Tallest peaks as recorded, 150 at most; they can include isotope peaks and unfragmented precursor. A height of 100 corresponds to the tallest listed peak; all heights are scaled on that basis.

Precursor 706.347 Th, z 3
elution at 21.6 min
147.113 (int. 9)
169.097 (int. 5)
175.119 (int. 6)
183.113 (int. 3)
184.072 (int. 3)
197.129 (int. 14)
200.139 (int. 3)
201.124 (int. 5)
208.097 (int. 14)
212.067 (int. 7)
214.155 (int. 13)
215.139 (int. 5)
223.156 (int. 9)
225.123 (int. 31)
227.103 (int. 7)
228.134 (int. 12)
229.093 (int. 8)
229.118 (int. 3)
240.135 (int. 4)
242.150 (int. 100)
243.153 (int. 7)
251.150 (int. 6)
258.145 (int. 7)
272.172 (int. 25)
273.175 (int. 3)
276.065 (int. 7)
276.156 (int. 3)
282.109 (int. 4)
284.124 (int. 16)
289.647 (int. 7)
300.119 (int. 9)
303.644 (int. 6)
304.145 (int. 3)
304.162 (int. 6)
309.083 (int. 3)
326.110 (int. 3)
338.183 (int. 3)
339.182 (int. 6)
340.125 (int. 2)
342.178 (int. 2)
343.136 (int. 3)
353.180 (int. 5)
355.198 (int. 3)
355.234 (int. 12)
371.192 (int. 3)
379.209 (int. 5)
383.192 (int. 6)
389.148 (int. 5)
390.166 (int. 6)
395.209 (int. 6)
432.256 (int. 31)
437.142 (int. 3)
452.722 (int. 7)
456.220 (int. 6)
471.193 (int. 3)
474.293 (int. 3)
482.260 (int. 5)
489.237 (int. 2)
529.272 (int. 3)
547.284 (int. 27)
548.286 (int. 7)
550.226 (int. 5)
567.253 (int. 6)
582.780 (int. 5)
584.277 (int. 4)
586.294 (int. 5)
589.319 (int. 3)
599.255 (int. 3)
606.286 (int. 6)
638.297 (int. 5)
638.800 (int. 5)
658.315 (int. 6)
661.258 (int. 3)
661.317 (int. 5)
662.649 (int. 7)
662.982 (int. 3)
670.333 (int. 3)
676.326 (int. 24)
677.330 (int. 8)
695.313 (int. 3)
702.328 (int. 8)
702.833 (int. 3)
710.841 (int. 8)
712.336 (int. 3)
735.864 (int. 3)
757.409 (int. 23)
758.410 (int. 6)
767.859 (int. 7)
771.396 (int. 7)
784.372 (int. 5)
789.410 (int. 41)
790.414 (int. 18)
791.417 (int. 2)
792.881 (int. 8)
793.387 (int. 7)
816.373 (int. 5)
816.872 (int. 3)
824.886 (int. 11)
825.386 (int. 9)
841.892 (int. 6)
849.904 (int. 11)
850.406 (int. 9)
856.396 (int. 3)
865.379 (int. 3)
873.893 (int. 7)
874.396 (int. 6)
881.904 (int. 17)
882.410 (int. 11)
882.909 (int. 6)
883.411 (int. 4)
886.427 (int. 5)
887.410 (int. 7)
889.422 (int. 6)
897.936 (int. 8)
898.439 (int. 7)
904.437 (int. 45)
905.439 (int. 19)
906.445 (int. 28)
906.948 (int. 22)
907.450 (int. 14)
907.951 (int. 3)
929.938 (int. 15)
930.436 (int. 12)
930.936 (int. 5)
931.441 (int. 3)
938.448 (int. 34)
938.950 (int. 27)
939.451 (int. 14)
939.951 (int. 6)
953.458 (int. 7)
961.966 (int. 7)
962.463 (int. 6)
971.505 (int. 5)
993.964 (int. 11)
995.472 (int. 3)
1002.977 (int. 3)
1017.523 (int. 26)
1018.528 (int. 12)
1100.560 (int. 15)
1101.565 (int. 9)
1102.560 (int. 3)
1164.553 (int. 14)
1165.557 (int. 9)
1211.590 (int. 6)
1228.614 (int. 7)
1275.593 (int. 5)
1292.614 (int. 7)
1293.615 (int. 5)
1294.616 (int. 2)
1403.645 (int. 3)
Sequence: IQLNNNQQM[Oxidation]IDLEDREK (99%)
Formula: C86H145N27O33S
Theoretical neutral mass: 2116.0219 Da
Matched intensity: 70%
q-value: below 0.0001
Protein's organism: Aliivibrio salmonicida
Observed mass: 2116.019 Da
Fragment ions: 242.150 [b2+]; 904.437 [y7+]; 789.410 [y6+]; 938.448 [y15++]; 225.123 [b2-NH3+]; 432.256 [y3+]; 906.445 [y15-CH4SO++]; 938.950 [y15++ M+1]; 547.284 [y4+]; 1017.523 [y8+]; 676.326 [y5+]; 906.948 [y15-CH4SO++ M+1]; 905.439 [y7+ M+1]; 790.414 [y6+ M+1]; 881.904 [y14++]; 929.938 [y15-NH3++]; 1100.560 [y9-CH4SO+]; 907.450 [y15-CH4SO++ M+2]; 939.451 [y15++ M+2]; 1164.553 [y9+]; 214.155 [a2+]; 228.134 [internal LN]; 355.234 [b3+]; 1018.528 [y8+ M+1]; 930.436 [y15-NH3++ M+1]; 849.904 [y14-CH4SO++]; 993.964 [y16-NH3++]; 824.886 [y13++]; 882.410 [y14++ M+1]; 147.113 [y1+]; 825.386 [y13++ M+1]; 850.406 [y14-CH4SO++ M+1]; 1165.557 [y9+ M+1]; 1101.565 [y9-CH4SO+ M+1]; 677.330 [y5+ M+1]; 229.093 [internal NN]; 702.328 [y11-NH3++]; 792.881 [y13-CH4SO++]; 710.841 [y11++]; 1292.614 [y10+]; 258.145 [y2-H2O+]; 1228.614 [y10-CH4SO+]; 793.387 [y13-CH4SO++ M+1]; 243.153 [b2+ M+1]; 767.859 [y12++]; 771.396 [y6-H2O+]; 452.722 [y7++]; 548.286 [y4+ M+1]; 887.410 [y7-NH3+]; 395.209 [y6++]; 456.220 [internal LNNN]; 939.951 [y15++ M+3]; 658.315 [y5-H2O+]; 882.909 [y14++ M+2]; 816.373 [y13-NH3++]; 886.427 [y7-H2O+]; 638.297 [y10-NH3++]; 1275.593 [y10-NH3+]; 930.936 [y15-NH3++ M+2]; 582.780 [y9++]; 1293.615 [y10+ M+1]; 638.800 [y10-NH3++ M+1]; 201.124 [internal ID-CO]; 883.411 [y14++ M+3]; 229.118 [internal ID]; 816.872 [y13-NH3++ M+1]; 931.441 [y15-NH3++ M+3]; 735.864 [y12-CH4SO++]; 1403.645 [y11-NH3+]; 343.136 [internal NNN]; 1102.560 [y9-CH4SO+ M+2]; 702.833 [y11-NH3++ M+1]; 907.951 [y15-CH4SO++ M+3]; 200.139 [internal LN-CO]; 529.272 [y4-H2O+]; 276.156 [y2+]; 471.193 [internal NNNQ]; 489.237 [internal M[Oxidation]IDL]; 342.178 [internal LNN]; 791.417 [y6+ M+2]; 1294.616 [y10+ M+2]

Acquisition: This one is from Aliivibrio salmonicida LFI1238. Sample details: strain: LFI1238; medium: minimal medium with 1% beta-chitin as sole carbon source; time: mid-exponential phase. The sample was digested using trypsin. Spectra were recorded on Q Exactive using HCD fragmentation.